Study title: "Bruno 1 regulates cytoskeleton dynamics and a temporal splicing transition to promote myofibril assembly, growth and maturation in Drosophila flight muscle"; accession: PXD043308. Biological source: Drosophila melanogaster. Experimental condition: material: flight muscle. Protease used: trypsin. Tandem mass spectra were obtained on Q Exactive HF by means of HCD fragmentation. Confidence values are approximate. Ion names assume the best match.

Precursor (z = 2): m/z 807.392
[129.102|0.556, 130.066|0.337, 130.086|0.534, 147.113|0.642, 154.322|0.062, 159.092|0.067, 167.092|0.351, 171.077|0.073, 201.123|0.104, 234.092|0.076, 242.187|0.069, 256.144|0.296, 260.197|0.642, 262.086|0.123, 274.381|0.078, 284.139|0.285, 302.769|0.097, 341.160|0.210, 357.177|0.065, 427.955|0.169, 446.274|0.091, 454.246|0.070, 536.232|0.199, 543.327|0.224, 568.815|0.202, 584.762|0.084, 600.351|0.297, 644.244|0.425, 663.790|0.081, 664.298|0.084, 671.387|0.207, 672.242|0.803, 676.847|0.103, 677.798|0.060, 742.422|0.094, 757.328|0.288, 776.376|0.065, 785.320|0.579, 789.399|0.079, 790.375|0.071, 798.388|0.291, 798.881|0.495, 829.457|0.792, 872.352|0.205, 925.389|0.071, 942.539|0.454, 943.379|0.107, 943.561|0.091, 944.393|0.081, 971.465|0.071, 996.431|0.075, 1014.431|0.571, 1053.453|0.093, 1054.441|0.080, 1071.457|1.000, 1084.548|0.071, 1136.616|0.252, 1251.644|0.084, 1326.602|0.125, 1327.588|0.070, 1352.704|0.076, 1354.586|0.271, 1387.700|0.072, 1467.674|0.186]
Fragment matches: {"y1-H2O+": 129.102, "y1-NH3+": 130.086, "y1+": 147.113, "W immonium": 159.092, "int. IS": 201.123, "a2+": 234.092, "y2-H2O+": 242.187, "int. PW-CO": 256.144, "y2+": 260.197, "b2+": 262.086, "int. PW": 284.139, "int. GPW": 341.160, "y3+": 446.274, "int. GPWL": 454.246, "b10++": 536.232, "y4+": 543.327, "y10++": 568.815, "b11++": 584.762, "y5+": 600.351, "a5+": 644.244, "y6+": 671.387, "b5+": 672.242, "y12++": 676.847, "b12++": 677.798, "y7+": 742.422, "a6+": 757.328, "b6+": 785.320, "prec-H2O++": 798.388, "prec-NH3++": 798.881, "y8+": 829.457, "b7+": 872.352, "b8-H2O+": 925.389, "y9+": 942.539, "b8+": 943.379, "b9-H2O+": 996.431, "b9+": 1014.431, "b10-H2O+": 1053.453, "b10+": 1071.457, "y10+": 1136.616, "y11+": 1251.644, "y12+": 1352.704, "b12+": 1354.586, "b13+": 1467.674}
Likeliest peptide: C[+57.0215]TTDH[+57.0215]ISAAGPWLK
Certainty: very likely
Modifications: carbamidomethylation on C1 and carbamidomethylation on H5
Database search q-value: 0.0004
Observed mass: 1612.769 Da
Order not shown by the fragments: C1-T2